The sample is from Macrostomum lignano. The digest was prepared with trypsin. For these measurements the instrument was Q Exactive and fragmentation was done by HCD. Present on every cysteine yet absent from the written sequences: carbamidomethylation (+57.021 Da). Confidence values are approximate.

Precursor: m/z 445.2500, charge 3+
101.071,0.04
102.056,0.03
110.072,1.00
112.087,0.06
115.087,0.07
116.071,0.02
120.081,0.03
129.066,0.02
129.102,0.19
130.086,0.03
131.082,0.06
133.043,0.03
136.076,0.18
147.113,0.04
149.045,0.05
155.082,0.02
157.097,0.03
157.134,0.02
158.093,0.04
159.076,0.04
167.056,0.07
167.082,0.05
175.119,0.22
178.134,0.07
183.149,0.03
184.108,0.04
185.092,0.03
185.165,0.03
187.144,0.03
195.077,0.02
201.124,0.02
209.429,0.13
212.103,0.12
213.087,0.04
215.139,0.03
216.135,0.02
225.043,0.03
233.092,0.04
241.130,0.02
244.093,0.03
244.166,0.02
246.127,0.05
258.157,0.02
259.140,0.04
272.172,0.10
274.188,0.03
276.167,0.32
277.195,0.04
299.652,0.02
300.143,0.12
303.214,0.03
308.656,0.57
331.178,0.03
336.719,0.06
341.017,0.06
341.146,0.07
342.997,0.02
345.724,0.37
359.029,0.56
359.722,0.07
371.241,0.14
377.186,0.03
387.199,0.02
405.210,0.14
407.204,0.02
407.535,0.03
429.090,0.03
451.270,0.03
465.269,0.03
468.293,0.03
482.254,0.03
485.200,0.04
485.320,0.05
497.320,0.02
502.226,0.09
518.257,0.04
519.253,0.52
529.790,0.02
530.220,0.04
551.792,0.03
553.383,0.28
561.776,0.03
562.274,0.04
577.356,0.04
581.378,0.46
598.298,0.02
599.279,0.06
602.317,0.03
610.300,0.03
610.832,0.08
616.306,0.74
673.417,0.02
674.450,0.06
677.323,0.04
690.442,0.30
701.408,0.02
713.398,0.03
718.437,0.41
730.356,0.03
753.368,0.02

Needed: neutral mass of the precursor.
1332.728 Da. Working: subtract the proton mass 1.00728 from the m/z, then multiply by 3.

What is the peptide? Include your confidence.
LTRPLHPNETR
How sure: confident
Lower-ranked matches: none in contention

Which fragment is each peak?
imm(E) (102.056), imm(H) (110.072), imm(R-17) (112.087), y1-17 (158.093), y1 (175.119), internal PN-28 (184.108), a2 (187.144), internal PN (212.103), b2 (215.139), internal NE (244.093), y2-18 (258.157), y2-17 (259.140), y2 (276.167), y5-18(2+) (299.652), y5-17(2+) (300.143), y5(2+) (308.656), internal PNE (341.146), b6(2+) (359.722), b3 (371.241), y6(2+) (377.186), y3-18 (387.199), y3 (405.210), b4-17 (451.270), b8(2+) (465.269), b4 (468.293), y8(2+) (482.254), y4-17 (502.226), y4 (519.253), b9(2+) (529.790), y9-17(2+) (551.792), a5 (553.383), b5 (581.378), y5-18 (598.298), y5-17 (599.279), y10-17(2+) (602.317), y10(2+) (610.832), y5 (616.306), a6 (690.442), b6-17 (701.408), b6 (718.437), y6 (753.368)

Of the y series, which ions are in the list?
y1, y2, y3, y4, y5, y6, y8 and y10.

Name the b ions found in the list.
b2, b3, b4, b5, b6, b8 and b9.